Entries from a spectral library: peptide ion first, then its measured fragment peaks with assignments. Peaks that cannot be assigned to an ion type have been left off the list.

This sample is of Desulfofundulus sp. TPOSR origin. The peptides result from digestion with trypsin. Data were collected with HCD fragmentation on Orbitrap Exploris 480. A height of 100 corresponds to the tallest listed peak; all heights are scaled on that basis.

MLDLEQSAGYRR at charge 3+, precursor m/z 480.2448
102.056 ... 3 immonium E; 104.053 ... 26 immonium M; 112.088 ... 2 immonium R-NH3; 131.082 ... 8 SA-CO internal; 136.077 ... 10 immonium Y;
159.077 ... 5 SA internal; 175.120 ... 6 y1; 201.125 ... 10 LD-CO internal; 217.138 ... 43 a2; 229.119 ... 5 LD internal;
245.133 ... 5 b2; 340.152 ... 2 DLE-H2O internal; 358.164 ... 2 DLE internal; 360.162 ... 4 b3; 410.710 ... 2 y7-NH3 2+;
419.222 ... 10 y7 2+; 483.744 ... 12 y8 2+; 534.285 ... 3 y4-NH3; 540.286 ... 42 y9 2+; 588.792 ... 3 y10-H2O 2+;
589.289 ... 6 y10-NH3 2+; 597.800 ... 100 y10 2+; 605.316 ... 3 y5-NH3; 645.338 ... 2 y11-H2O 2+; 645.834 ... 3 y11-NH3 2+;
654.342 ... 49 y11 2+; 692.355 ... 6 y6-NH3; 820.416 ... 3 y7-NH3; 949.452 ... 3 y8-NH3
Reliability: 99%

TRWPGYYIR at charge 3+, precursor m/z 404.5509
136.076 ... 100 immonium Y; 155.083 ... 2 PG internal; 158.093 ... 3 y1-NH3; 159.093 ... 13 immonium W; 175.120 ... 26 y1;
213.617 ... 2 b3-H2O 2+; 222.623 ... 6 b3 2+; 226.138 ... 6 y3 2+; 240.146 ... 2 b2-H2O; 241.131 ... 16 b2-NH3;
249.161 ... 6 YI-CO internal; 271.179 ... 7 y2-NH3; 277.157 ... 3 YI internal; 288.204 ... 27 y2; 299.143 ... 3 YY-CO internal;
299.660 ... 3 b5 2+; 307.670 ... 3 y4 2+; 327.135 ... 3 YY internal; 384.160 ... 2 GYY internal; 384.709 ... 5 y6 2+;
416.239 ... 8 a3; 426.226 ... 3 b3-H2O; 427.215 ... 2 b3-NH3; 434.243 ... 4 y3-NH3; 444.238 ... 33 b3;
451.269 ... 85 y3; 555.794 ... 6 y8 2+; 570.319 ... 8 a5; 580.303 ... 2 b5-H2O; 597.312 ... 2 y4-NH3;
598.312 ... 62 b5; 614.332 ... 43 y4; 671.354 ... 38 y5; 733.379 ... 8 a6; 761.379 ... 12 b6;
768.408 ... 5 y6
Reliability: 99%

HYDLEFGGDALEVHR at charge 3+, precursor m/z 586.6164
102.055 ... 13 immonium E; 110.072 ... 36 immonium H; 115.051 ... 5 GG internal; 120.081 ... 85 immonium F; 136.077 ... 4 immonium Y;
157.135 ... 8 AL-CO internal; 175.120 ... 25 y1; 185.130 ... 4 AL internal; 201.125 ... 4 DL-CO internal; 205.099 ... 5 FG internal;
215.140 ... 3 LE-CO internal; 229.121 ... 4 DL internal; 230.078 ... 15 GGD internal; 243.136 ... 7 LE internal; 244.094 ... 4 GDA internal;
261.644 ... 7 y4-H2O 2+; 270.648 ... 3 y4 2+; 273.137 ... 11 a2; 279.100 ... 3 YD internal; 295.154 ... 4 y2-NH3;
301.132 ... 19 b2; 312.179 ... 20 y2; 327.191 ... 9 y5 2+; 362.710 ... 9 y6 2+; 377.148 ... 15 FGGD internal;
398.147 ... 6 b3-H2O; 403.182 ... 5 b6 2+; 411.249 ... 41 y3; 416.159 ... 17 b3; 420.225 ... 4 y7 2+;
431.690 ... 7 b7 2+; 448.735 ... 7 y8 2+; 477.244 ... 9 y9 2+; 501.248 ... 5 a4; 508.712 ... 3 b9-H2O 2+;
522.282 ... 7 y4-H2O; 529.243 ... 30 b4; 540.292 ... 97 y4; 550.783 ... 8 y10 2+; 580.617 ... 3 p-H2O 3+;
630.295 ... 8 a5; 640.275 ... 5 b5-H2O; 653.377 ... 61 y5; 658.286 ... 100 b5; 724.415 ... 32 y6;
777.362 ... 5 a6; 787.346 ... 4 b6-H2O; 805.355 ... 22 b6; 839.442 ... 17 y7; 862.372 ... 8 b7;
896.464 ... 19 y8; 919.392 ... 6 b8; 935.473 ... 4 y9-H2O; 953.485 ... 41 y9; 1016.415 ... 3 b9-H2O;
1034.428 ... 34 b9; 1077.471 ... 3 a10; 1100.555 ... 12 y10; 1105.466 ... 30 b10; 1218.553 ... 3 b11;
1347.596 ... 4 b12
Reliability: 99%

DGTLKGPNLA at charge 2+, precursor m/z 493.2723
173.057 ... 10 b2; 203.141 ... 22 y2; 256.095 ... 15 b3-H2O; 274.105 ... 28 b3; 383.201 ... 18 b8-H2O 2+;
387.195 ... 9 b4; 397.219 ... 12 y4-NH3; 454.235 ... 12 y5-NH3; 554.300 ... 9 b6-H2O; 572.312 ... 14 b6;
582.326 ... 12 y6-NH3; 599.351 ... 30 y6; 695.412 ... 12 y7-NH3; 712.447 ... 26 y7; 765.394 ... 26 b8-H2O;
766.382 ... 29 b8-NH3; 783.404 ... 100 b8
Reliability: 99%

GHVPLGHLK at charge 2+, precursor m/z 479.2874
110.072 ... 9 immonium H; 129.103 ... 20 y1-H2O; 147.114 ... 4 y1; 167.094 ... 8 a2; 195.089 ... 100 b2;
260.198 ... 4 y2; 276.145 ... 3 b3-H2O; 294.158 ... 34 b3; 405.229 ... 14 PLGH internal; 518.312 ... 16 PLGHL internal;
664.416 ... 76 y6; 763.489 ... 16 y7
Reliability: 98%